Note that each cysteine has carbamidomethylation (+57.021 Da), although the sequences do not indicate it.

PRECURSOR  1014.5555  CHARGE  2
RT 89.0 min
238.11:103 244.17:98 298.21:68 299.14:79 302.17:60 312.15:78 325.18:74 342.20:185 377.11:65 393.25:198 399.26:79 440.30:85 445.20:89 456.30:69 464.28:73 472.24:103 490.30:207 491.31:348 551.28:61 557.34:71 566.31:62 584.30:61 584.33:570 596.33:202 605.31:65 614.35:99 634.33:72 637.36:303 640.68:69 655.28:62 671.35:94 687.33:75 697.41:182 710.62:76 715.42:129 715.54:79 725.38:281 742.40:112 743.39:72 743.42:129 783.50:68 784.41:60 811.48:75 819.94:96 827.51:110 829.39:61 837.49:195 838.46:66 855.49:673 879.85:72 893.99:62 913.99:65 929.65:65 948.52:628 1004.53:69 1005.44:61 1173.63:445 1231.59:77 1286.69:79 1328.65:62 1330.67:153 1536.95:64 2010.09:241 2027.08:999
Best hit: ALLTTNQLPQPDVFPVFK
P(correct): 0.99
Formula: C96H150N22O26
Calculated mass: 2027.1092 Da
Mass error: -6.3 ppm
Matched intensity: 41%
Backbone bonds with an ion: 9 of 17
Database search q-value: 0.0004
Stretches of unproven order: A1-L3, T5-N6, P9-Q10, P11-V13, V16-K18
Peaks accounted for:
238.11:103 [unassigned] 244.17:98 [unassigned] 298.21:68 [b(3)] 299.14:79 [unassigned] 302.17:60 [unassigned] 312.15:78 [int. PDV] 325.18:74 [unassigned] 342.20:185 [unassigned] 377.11:65 [unassigned] 393.25:198 [y(3)] 399.26:79 [b(4)] 440.30:85 [unassigned] 445.20:89 [int. TTNQ] 456.30:69 [unassigned] 464.28:73 [unassigned] 472.24:103 [unassigned] 490.30:207 [y(4)] 491.31:348 [unassigned] 551.28:61 [unassigned] 557.34:71 [unassigned] 566.31:62 [unassigned] 584.30:61 [unassigned] 584.33:570 [unassigned] 596.33:202 [b(6)-H2O] 605.31:65 [unassigned] 614.35:99 [b(6)] 634.33:72 [unassigned] 637.36:303 [y(5)] 640.68:69 [unassigned] 655.28:62 [unassigned] 671.35:94 [unassigned] 687.33:75 [unassigned] 697.41:182 [unassigned] 710.62:76 [unassigned] 715.42:129 [unassigned] 715.54:79 [unassigned] 725.38:281 [b(7)-NH3] 742.40:112 [b(7)] 743.39:72 [unassigned] 743.42:129 [unassigned] 783.50:68 [unassigned] 784.41:60 [unassigned] 811.48:75 [unassigned] 819.94:96 [unassigned] 827.51:110 [unassigned] 829.39:61 [unassigned] 837.49:195 [b(8)-H2O] 838.46:66 [b(8)-NH3] 855.49:673 [b(8)] 879.85:72 [unassigned] 893.99:62 [unassigned] 913.99:65 [y(16)-NH3 2+] 929.65:65 [unassigned] 948.52:628 [y(8)] 1004.53:69 [unassigned] 1005.44:61 [unassigned] 1173.63:445 [y(10)] 1231.59:77 [unassigned] 1286.69:79 [y(11)] 1328.65:62 [unassigned] 1330.67:153 [unassigned] 1536.95:64 [unassigned] 2010.09:241 [unassigned] 2027.08:999 [unassigned]

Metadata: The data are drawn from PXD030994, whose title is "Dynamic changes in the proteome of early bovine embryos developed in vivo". Sample from Bos taurus. Protease for the digest: trypsin. Acquisition was done on timsTOF Pro.